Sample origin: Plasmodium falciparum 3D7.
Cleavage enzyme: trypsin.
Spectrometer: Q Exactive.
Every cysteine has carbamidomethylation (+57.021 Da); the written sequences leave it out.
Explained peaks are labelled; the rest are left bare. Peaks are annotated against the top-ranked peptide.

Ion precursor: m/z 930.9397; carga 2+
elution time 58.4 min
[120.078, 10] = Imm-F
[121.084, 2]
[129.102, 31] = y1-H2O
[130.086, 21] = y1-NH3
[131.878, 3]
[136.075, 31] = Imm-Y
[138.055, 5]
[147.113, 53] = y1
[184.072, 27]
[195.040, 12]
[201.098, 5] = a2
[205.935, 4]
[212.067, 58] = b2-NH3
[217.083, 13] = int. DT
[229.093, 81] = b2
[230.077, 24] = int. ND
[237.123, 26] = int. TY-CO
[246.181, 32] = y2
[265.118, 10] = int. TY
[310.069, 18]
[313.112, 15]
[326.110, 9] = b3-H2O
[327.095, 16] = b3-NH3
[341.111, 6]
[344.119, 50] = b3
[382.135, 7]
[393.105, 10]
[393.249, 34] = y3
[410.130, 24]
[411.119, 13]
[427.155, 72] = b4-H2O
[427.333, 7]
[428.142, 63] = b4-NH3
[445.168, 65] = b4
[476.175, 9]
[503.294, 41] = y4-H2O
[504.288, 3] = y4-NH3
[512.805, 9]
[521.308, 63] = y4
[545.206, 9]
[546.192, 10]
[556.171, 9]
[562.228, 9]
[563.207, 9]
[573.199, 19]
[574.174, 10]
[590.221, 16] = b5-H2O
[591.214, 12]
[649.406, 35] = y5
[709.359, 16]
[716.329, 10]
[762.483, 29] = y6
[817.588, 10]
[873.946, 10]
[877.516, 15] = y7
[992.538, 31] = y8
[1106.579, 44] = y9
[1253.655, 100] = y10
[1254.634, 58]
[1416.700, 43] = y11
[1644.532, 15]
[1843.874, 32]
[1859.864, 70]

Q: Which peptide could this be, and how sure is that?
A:
- NNDTYFNDDIKQFVK: 99%